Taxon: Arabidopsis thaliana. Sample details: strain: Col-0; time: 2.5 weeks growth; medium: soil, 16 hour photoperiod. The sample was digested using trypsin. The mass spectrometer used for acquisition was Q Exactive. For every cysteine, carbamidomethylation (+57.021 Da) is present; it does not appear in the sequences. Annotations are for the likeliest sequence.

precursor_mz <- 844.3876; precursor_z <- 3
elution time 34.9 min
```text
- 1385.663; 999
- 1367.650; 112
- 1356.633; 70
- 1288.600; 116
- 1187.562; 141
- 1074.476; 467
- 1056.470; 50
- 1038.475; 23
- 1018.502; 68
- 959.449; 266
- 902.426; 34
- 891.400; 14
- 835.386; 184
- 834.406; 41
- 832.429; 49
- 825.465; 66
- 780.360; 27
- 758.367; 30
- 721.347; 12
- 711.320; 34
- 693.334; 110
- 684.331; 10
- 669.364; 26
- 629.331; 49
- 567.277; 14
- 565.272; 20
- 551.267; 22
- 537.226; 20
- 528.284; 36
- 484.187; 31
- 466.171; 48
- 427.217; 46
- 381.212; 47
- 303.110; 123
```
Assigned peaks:
* 381.212 = y3
* 528.284 = y4
* 629.331 = y5
* 758.367 = y6
* 902.426 = y8
* 959.449 = y9
* 1074.476 = y10
* 1187.562 = y11
* 1288.600 = y12
* 1385.663 = y13
* 693.334 = y13^2
* 1056.470 = y10-H2O
* 1367.650 = y13-H2O
* 684.331 = y13-H2O^2
* 835.386 = b17-NH3^2
* 427.217 = internal-PTID
Candidates:
#1 EVKGTGTANQCPTIDGGSETFSFK - fairly high
Modified residues: only the fixed ones; Chemical formula: C107H167N29O40S; Theoretical neutral mass: 2530.1646 Da; Precursor error: -9.3 ppm; Bonds covered: 10 of 23; Precursor neutral mass: 2530.141 Da; Termini: one end was not made by the enzyme